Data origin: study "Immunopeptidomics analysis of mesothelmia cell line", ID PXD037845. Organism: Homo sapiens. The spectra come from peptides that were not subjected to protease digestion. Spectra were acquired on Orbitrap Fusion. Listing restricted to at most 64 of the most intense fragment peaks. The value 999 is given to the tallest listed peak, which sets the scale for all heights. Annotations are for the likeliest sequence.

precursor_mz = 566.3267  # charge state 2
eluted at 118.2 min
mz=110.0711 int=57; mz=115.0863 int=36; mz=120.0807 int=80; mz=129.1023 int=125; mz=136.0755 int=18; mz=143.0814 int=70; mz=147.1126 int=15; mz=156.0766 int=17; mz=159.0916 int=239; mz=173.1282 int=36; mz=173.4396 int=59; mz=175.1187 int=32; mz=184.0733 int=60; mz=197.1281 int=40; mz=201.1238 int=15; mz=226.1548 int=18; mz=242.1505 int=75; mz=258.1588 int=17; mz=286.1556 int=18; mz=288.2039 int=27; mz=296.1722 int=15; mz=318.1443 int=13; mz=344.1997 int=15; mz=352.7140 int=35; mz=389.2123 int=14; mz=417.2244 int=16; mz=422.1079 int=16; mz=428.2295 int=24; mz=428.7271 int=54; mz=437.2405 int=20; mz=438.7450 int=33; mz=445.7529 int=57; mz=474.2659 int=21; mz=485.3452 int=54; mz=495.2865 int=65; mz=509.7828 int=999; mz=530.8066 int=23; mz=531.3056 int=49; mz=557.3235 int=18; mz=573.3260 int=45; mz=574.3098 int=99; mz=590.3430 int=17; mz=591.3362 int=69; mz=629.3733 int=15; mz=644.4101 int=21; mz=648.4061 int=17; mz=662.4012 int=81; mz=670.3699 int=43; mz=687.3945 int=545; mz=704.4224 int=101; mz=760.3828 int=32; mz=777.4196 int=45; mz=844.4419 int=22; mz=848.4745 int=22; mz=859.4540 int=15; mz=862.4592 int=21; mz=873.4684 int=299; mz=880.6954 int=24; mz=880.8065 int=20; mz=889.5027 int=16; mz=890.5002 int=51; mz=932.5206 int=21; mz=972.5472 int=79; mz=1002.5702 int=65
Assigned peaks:
  288.2039 y2
  704.4224 y5
  352.7140 y5(2+)
  890.5002 y6
  445.7529 y6(2+)
  495.2865 y7(2+)
  530.8066 y8(2+)
  143.0814 b2
  242.1505 b3
  428.2295 b4
  844.4419 b7
  590.3430 y4-NH3
  687.3945 y5-NH3
  344.1997 y5-NH3(2+)
  873.4684 y6-NH3
  437.2405 y6-NH3(2+)
  972.5472 y7-NH3
  115.0863 a2
  557.3235 precursor-H2O(2+)
  258.1588 internal VW-CO
  286.1556 internal VW
  417.2244 internal PYR
  573.3260 internal PYRR
  136.0755 immonium Y
  159.0916 immonium W
Match: AAVWPYRRL
Conf.: very strong
Matched intensity: 44% | Cleavages seen: 5 of 8 | Order not fixed by the main ion series: P5-R7, R8-L9